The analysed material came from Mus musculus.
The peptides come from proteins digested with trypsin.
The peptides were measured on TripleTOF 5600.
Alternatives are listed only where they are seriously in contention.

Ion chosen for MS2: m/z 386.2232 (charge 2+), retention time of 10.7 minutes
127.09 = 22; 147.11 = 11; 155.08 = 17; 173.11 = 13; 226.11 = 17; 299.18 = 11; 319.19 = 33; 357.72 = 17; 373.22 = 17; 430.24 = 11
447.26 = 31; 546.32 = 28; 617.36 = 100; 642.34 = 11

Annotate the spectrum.
155.08 b2; 226.11 b3; 319.19 y3; 357.72 y7++; 430.24 y4-NH3; 447.26 y4; 546.32 y5; 617.36 y6

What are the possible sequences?
GPAVQATK [99%]

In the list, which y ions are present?
y3, y4, y5, y6 and y7.

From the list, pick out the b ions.
b2 and b3.

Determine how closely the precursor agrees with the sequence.
Against the calculated m/z of 386.2216, the error is +4.1 ppm.

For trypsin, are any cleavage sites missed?
No missed cleavages.